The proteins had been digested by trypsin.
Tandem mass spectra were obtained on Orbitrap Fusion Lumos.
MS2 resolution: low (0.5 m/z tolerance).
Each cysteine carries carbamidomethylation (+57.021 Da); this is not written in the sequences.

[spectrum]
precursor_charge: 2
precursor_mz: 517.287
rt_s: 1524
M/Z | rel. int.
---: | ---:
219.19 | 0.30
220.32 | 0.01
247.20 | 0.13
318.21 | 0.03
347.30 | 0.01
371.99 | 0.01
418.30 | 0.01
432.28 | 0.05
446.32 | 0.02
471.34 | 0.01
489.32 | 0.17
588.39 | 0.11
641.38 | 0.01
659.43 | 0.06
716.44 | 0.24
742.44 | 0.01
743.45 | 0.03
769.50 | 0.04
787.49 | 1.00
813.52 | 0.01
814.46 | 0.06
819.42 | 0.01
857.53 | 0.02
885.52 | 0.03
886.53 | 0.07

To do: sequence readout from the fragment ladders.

The precursor ion (m/z 517.287, charge 2+) has a neutral mass of 1032.559 Da.

y ladder from the C-terminus, baseline water + proton = 19.018:
y? 432.28: +413.26 = a gap (residues unknown)
y? 489.32: +57.04 = G
y? 588.39: +99.07 = V
y? 659.43: +71.04 = A
y? 716.44: +57.01 = G
y? 787.49: +71.05 = A
y? 886.53: +99.04 = V
From the last y ion to the intact peptide (MH+): 147.04 = F

b fragments, read from the N-terminus, starting with one proton (1.007):
b2 247.20: +246.19 = a gap, perhaps D + M, or F + V, or M(+15.99) + V
b? 446.32: +199.12 = a gap, perhaps A + K/Q

What the steps support is FVAGAVG<gap 413.26>; they leave the rest open.

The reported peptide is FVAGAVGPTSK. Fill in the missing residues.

The gap of 413.26 is PTSK, calculated 413.227.
Its calculated mass is 1032.560 Da, and the precursor gives 1032.559.

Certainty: 99%
Labelled peaks: 219.19 a2, 247.20 b2, 432.28 y4, 446.32 b5, 471.34 y5-H2O, 489.32 y5, 588.39 y6, 641.38 y7-H2O, 659.43 y7, 716.44 y8, 769.50 y9-H2O, 787.49 y9, 886.53 y10